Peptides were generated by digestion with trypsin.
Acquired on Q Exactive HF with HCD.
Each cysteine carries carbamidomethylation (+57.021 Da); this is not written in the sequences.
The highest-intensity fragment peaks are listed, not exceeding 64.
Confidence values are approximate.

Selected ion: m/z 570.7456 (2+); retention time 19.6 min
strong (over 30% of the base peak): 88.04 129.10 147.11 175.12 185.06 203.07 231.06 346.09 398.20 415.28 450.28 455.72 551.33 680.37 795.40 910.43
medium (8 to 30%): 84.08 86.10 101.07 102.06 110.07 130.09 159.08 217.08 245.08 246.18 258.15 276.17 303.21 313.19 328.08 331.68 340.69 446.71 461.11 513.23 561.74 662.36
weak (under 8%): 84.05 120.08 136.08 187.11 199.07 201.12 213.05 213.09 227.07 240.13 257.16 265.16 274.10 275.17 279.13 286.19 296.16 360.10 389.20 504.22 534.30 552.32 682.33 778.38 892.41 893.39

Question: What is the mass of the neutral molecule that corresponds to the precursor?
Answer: (m/z − 1.00728) × 2 = 1139.477 Da.

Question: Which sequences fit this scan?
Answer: DDDDETFKR
P(correct): 99%

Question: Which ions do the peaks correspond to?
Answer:
ion	m/z
b2	231.06
y1	175.12
a2	203.07
y4	551.33
y5	680.37
y6	795.40
y7	910.43
y7++	455.72
y3	450.28
a1	88.04
b3	346.09
y6++	398.20
y2	303.21
y8++	513.23
y5-H2O++	331.68
immonium K-NH3	84.08
immonium E	102.06
y5-H2O	662.36
prec-H2O++	561.74
b3-H2O	328.08
internal-DE	245.08
y5++	340.69
y7-H2O++	446.71
y4++	276.17
internal-DE-CO	217.08
immonium E-H2O	84.05
y8-H2O++	504.22
immonium F	120.08
internal-DDE	360.10
y4-NH3	534.30
y7-NH3	893.39
internal-DE-H2O	227.07
y2-NH3	286.19
y6-H2O++	389.20
y6-NH3	778.38
b2-H2O	213.05